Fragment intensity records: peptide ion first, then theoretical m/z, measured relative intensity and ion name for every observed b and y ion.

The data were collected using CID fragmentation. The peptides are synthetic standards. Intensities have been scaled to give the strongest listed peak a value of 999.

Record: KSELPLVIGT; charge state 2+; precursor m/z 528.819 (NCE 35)
177.09 180 y2
290.17 300 y3
345.18 20 b3
384.24 50 b7 2+
389.24 70 y4
440.78 380 b8 2+
458.26 430 b4
469.29 899 b9 2+
502.32 40 y5
555.31 10 b5
599.38 370 y6
668.40 80 b6
712.46 60 y7
767.47 999 b7
880.55 909 b8
937.57 290 b9

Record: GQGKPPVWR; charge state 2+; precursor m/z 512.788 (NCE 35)
175.12 20 y1
186.09 120 b2
243.11 30 b3
327.69 70 y5 2+
361.20 20 y2
371.20 20 b4
391.74 20 y6 2+
420.25 50 y7 2+
468.26 20 b5
484.28 20 y8 2+
557.32 40 y4
654.37 999 y5
664.38 10 b7
782.47 10 y6
839.49 80 y7
850.46 20 b8

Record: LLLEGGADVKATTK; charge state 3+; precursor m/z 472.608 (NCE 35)
227.18 210 b2
324.21 70 y6 2+
340.26 40 b3
538.78 160 y11 2+
595.32 999 y12 2+
651.87 110 y13 2+
769.41 20 b8